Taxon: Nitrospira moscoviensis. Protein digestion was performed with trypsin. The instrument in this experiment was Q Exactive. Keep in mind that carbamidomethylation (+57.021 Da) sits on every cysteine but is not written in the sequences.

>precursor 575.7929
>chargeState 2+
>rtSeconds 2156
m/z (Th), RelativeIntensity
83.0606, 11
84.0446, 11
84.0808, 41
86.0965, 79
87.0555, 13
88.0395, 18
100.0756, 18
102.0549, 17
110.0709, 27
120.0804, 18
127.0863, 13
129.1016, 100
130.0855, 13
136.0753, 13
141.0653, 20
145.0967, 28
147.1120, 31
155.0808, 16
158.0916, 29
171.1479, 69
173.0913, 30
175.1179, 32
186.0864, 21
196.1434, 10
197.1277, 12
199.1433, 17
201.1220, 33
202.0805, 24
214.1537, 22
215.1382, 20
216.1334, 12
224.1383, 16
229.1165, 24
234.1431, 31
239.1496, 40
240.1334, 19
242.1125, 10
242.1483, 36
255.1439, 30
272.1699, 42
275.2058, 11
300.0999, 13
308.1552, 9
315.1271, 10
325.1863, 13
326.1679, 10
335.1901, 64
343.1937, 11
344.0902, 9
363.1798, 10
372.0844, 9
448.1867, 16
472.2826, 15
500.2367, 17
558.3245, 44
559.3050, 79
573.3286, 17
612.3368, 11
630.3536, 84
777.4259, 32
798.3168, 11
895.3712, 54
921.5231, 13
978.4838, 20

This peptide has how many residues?
Residues: 11.

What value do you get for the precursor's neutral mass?
Computed: 1149.571 Da. Method: (m/z − 1.00728) × 2.

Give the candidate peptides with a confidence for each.
ATSNFGTSIPR
P(correct): 0.99

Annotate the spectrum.
630.35: y6
86.10: Imm-L/I
272.17: y2
777.43: y7
175.12: y1
173.09: b2
255.14: y2-NH3
158.09: y1-NH3
145.10: a2
978.48: y9
120.08: Imm-F
573.33: y5
155.08: b2-H2O
472.28: y4
87.06: Imm-N
612.34: y6-H2O
242.11: b3-H2O

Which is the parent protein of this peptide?
Potassium channel domain-containing protein (NITMOv2_1356, A0A0K2GA84), residues 170 to 180.